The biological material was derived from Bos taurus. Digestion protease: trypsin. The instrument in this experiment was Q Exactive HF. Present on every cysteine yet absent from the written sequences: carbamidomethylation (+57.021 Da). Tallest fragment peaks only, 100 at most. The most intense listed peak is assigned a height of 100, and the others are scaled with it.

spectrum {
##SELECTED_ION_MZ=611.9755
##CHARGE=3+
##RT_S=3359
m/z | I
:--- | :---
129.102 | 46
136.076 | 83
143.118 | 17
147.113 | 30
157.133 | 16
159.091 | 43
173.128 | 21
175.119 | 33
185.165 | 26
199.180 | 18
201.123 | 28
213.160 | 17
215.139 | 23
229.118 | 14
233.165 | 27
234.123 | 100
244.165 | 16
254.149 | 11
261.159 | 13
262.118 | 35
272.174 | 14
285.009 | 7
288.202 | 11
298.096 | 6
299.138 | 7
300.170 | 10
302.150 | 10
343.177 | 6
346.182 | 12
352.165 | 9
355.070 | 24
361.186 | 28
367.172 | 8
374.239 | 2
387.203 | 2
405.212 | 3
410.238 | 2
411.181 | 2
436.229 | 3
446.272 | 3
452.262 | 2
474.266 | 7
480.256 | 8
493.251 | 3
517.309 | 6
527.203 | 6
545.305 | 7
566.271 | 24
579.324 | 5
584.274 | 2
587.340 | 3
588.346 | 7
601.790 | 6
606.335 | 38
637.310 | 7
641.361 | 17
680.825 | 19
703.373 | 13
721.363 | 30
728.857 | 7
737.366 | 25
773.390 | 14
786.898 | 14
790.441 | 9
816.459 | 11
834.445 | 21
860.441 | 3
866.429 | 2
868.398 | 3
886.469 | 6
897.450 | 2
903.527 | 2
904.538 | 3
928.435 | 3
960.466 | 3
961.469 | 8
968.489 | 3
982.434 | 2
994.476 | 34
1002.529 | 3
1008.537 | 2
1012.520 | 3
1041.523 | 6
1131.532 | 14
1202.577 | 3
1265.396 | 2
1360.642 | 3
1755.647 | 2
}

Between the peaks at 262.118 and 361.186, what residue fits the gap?
Gap 99.068: valine (V), residue mass 99.068.

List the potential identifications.
1. NFVLSAAHCLN[Deamidated]GLNFR - almost certain, 99%

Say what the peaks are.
{"y1": 175.119, "a2": 234.123, "b2": 262.118, "b3-H2O": 343.177, "b3": 361.186, "int. SAAH": 367.172, "int. HCL": 411.181, "y3": 436.229, "a4": 446.272, "b4": 474.266, "y9++": 566.271, "y10++": 601.790, "y5": 606.335, "y11++": 637.310, "y12++": 680.825, "b7": 703.373, "y6": 721.363, "y13-NH3++": 728.857, "y13++": 737.366, "y14++": 786.898, "y7": 834.445, "y15++": 860.441, "y8": 994.476, "y9": 1131.532, "y10": 1202.577, "y12": 1360.642}

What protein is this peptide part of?
Elastase, neutrophil expressed (ELANE, G3MWP1), residues 63 to 78.